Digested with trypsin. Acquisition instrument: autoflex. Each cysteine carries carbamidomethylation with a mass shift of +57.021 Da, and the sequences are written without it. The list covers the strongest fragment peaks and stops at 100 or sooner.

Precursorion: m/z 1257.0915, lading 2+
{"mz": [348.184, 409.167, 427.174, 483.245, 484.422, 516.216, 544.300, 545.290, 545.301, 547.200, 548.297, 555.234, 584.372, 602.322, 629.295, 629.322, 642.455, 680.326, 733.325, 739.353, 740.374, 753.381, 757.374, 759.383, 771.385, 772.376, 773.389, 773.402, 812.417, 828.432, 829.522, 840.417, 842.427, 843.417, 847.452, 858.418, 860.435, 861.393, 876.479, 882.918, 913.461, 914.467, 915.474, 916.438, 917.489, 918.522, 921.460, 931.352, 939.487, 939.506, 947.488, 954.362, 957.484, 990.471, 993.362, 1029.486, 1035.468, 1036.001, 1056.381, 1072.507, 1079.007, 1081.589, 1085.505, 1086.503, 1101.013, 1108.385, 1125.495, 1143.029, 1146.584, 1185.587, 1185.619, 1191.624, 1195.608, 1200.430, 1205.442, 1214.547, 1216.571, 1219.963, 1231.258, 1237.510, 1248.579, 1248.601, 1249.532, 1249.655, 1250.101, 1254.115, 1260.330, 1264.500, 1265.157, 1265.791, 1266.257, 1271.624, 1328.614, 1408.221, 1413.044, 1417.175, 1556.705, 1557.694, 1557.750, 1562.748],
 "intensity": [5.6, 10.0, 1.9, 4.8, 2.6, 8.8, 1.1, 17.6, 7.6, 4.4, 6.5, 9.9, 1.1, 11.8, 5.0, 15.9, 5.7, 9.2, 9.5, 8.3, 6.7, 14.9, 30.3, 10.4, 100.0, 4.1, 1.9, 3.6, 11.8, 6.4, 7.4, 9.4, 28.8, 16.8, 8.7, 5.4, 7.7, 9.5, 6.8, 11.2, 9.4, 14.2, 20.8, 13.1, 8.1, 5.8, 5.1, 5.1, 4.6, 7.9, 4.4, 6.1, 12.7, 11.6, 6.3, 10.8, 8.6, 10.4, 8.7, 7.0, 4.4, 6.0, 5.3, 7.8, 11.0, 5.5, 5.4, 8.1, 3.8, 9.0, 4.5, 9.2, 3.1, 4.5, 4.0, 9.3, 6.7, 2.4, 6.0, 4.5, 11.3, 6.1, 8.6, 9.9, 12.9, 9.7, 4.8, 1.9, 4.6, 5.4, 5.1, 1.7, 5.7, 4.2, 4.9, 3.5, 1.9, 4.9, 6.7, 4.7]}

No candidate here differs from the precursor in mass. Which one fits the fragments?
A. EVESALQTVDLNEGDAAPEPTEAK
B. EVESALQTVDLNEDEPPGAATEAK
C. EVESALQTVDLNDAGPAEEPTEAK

Result: A, EVESALQTVDLNEGDAAPEPTEAK.

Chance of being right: 99%
Assignments:
427.174  b4-H2O
545.290  y5
739.353  b7-H2O
753.381  y7-H2O
757.374  b7
771.385  y7
840.417  b8-H2O
842.427  y8
858.418  b8
913.461  y9
939.487  b9-H2O
957.484  b9
990.471  y19-H2O++
1072.507  b10
1085.505  y11
1143.029  y22++
1185.587  b11
1214.547  y12
1248.579  precursor-NH3++
1556.705  y15